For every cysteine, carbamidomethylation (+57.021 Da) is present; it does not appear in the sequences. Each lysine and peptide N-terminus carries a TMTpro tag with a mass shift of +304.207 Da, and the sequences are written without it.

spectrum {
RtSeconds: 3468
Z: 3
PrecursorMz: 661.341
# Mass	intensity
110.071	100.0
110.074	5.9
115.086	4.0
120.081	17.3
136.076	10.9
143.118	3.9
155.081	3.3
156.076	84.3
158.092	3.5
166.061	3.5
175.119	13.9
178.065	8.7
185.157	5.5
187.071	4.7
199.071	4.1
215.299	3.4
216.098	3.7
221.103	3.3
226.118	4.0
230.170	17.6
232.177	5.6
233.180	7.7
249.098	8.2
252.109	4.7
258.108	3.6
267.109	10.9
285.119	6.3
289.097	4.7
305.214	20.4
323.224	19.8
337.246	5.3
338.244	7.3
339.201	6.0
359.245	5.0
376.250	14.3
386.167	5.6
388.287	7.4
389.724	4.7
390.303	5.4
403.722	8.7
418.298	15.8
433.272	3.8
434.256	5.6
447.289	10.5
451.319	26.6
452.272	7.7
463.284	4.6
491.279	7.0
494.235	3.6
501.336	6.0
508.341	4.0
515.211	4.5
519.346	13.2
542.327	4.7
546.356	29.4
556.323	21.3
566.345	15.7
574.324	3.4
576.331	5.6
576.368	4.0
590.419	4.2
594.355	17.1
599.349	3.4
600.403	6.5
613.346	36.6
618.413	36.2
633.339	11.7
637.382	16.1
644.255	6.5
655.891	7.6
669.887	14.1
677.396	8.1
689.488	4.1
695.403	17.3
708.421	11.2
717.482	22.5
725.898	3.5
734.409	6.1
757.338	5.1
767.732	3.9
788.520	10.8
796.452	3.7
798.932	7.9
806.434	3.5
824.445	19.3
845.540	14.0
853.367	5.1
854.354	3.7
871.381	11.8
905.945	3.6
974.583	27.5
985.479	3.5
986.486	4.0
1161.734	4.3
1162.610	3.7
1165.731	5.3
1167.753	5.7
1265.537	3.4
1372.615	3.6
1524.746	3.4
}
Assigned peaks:
Imm-H	110.071
y1	156.076
int(GE)	187.071
int(HN)	252.109
y4(2+)	258.108
y2-18	267.109
y2	285.119
intact tag	305.214
y3	386.167
a1	390.303
b1	418.298
int(EHNI)	494.235
b2-18	501.336
y4	515.211
b2	519.346
b8(2+)	556.323
a3	590.419
b3-18	600.403
b9(2+)	613.346
b3	618.413
y5	644.255
b10(2+)	669.887
a4	689.488
b4	717.482
b11-17(2+)	725.898
b11(2+)	734.409
y6	757.338
b5	788.520
b12(2+)	798.932
b6	845.540
y7-18	853.367
y7-17	854.354
y7	871.381
b7	974.583
y11	1265.537
Putative peptide: ITVVAGEHNIEETEH (0.99)
PTMs: only the fixed ones
Molecular formula: C79[13C]7H137N21[15N]2O30
Backbone bonds with an ion: 14 of 14
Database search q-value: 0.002
Cleavage: one end was not made by the enzyme
Stretches of unproven order: none

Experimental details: Sample: Homo sapiens. Protease: trypsin. Spectra from Orbitrap Exploris 480, fragmentation method HCD.